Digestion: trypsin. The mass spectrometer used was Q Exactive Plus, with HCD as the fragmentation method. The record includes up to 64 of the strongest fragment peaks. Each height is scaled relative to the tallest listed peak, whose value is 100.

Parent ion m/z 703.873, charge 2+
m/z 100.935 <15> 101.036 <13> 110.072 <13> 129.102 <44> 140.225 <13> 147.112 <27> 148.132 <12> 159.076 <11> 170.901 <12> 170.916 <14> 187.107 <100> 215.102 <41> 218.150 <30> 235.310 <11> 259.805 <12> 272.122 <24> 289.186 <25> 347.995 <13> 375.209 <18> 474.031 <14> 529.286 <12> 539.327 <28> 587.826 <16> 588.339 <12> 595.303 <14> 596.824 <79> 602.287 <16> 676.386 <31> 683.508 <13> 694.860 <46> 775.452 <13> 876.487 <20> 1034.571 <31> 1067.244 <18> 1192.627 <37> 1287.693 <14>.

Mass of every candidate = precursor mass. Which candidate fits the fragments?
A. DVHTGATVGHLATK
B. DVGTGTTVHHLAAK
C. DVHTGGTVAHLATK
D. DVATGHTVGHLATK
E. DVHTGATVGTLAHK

B; DVGTGTTVHHLAAK. Matched b and y fragment ions: 4 for A, 12 for B, 4 for C, 4 for D and 4 for E.

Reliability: 99%
Matched peaks:
110.07  Imm-H
129.10  y1-H2O
147.11  y1
159.08  internal-GT
187.11  a2
215.10  b2
218.15  y2
272.12  b3
289.19  y3
539.33  y5
587.83  y12-H2O++
595.30  b12++
596.82  y12++
676.39  y6
694.86  p-H2O++
775.45  y7
1034.57  y10
1192.63  y12